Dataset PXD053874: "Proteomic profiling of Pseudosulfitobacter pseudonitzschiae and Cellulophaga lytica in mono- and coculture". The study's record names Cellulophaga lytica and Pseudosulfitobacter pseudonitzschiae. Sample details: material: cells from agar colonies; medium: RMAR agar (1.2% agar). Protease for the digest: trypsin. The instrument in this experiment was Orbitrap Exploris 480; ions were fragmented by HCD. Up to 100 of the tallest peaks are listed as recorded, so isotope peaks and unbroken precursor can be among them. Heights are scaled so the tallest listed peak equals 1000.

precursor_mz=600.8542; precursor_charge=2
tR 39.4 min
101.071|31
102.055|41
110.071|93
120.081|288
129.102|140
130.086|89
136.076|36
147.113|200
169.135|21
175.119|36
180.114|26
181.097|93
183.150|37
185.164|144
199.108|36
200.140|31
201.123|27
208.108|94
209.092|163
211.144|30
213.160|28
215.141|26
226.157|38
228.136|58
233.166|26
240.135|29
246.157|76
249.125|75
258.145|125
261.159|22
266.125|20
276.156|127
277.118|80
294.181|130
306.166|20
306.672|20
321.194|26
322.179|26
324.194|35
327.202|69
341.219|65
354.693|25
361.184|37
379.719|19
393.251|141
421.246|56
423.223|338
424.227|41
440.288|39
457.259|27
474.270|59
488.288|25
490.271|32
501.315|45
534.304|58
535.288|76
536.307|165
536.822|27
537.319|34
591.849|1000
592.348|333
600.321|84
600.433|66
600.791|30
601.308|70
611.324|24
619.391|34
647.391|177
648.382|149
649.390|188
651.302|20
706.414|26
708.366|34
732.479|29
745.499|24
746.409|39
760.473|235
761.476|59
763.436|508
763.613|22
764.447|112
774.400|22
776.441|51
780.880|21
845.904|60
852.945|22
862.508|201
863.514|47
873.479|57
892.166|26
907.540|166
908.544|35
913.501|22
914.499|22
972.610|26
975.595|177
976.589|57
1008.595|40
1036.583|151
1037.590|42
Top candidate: QPLVNLIFEK
Confidence: 99%
PTMs: none; Calculated monoisotopic mass: 1199.6914 Da; Precursor mass error: +2.0 ppm; Intensity explained: 73%; Bond coverage: 9 of 9; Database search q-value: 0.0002; Organism: Cellulophaga lytica
Peak assignments:
precursor-H2O++: 591.85
y6: 763.44
y3: 423.22
precursor-H2O++ 13C: 592.35
F immonium: 120.08
b7-H2O: 760.47
y7: 862.51
y1: 147.11
y5: 649.39
b6-H2O: 647.39
y8: 975.60
b8-H2O: 907.54
y4: 536.31
b2-NH3: 209.09
b9-H2O: 1036.58
int. LV-CO: 185.16
y1-H2O: 129.10
y2: 276.16
y2-H2O: 258.15
b2-H2O: 208.11
y1-NH3: 130.09
int. FE: 277.12
b5-NH3: 535.29
int. FE-CO: 249.13
int. LVN: 327.20
int. NLI: 341.22
b7-H2O 13C: 761.48
int. NL: 228.14
b5-H2O: 534.30
b4-NH3: 421.25
y7 13C: 863.51
b9-H2O 13C: 1037.59
y3 13C: 424.23
E immonium: 102.06
int. LVNL: 440.29
y6-NH3: 746.41
int. PL-CO: 183.15
b8-H2O 13C: 908.54
y9++ 13C: 537.32
int. NL-CO: 200.14
a1: 101.07
int. PL: 211.14
int. LV: 213.16
y9++: 536.82
b3-H2O: 321.19
b3-NH3: 322.18
int. IF-CO: 233.17
int. NLIF: 488.29
int. IF: 261.16